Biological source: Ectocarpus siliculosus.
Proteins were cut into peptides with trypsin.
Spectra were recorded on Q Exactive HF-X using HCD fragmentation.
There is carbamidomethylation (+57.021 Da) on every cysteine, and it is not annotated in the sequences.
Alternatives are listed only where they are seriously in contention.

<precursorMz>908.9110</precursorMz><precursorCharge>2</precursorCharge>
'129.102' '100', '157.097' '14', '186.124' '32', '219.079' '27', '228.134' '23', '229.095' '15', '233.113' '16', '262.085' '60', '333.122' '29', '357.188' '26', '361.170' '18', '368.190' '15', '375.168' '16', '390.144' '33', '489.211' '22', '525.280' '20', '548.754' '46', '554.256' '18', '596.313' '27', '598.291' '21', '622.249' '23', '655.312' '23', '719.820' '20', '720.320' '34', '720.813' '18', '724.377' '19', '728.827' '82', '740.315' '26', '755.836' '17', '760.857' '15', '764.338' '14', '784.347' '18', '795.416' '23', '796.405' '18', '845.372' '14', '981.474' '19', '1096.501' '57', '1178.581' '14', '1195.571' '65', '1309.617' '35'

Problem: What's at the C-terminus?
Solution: Aspartate (D).

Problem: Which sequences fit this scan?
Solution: NGGKPAAGAADADVNM(ox)AGVD, probability 99%

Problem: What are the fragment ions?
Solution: 129.102 is internal-GV-CO | 157.097 is internal-GV | 186.124 is internal-GK | 219.079 is internal-M(ox)A | 228.134 is internal-AGV | 229.095 is b3+ | 233.113 is y2+ | 262.085 is internal-NM(ox) | 333.122 is internal-NM(ox)A | 357.188 is b4+ | 361.170 is y4+ | 368.190 is internal-PAAGA | 375.168 is internal-M(ox)AGV | 390.144 is internal-NM(ox)AG | 525.280 is b6+ | 548.754 is b13++ | 596.313 is b7+ | 598.291 is b14++ | 622.249 is y6+ | 655.312 is b15++ | 719.820 is b16-H2O++ | 720.320 is b16-NH3++ | 724.377 is b9+ | 728.827 is b16++ | 755.836 is b17-NH3++ | 764.338 is b17++ | 784.347 is b18-NH3++ | 795.416 is b10+ | 981.474 is b12+ | 1096.501 is b13+ | 1195.571 is b14+ | 1309.617 is b15+

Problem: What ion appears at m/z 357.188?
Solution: The ion at m/z 357.188 is b4+, corresponding to the first 4 residues (NGGK), charge 1+.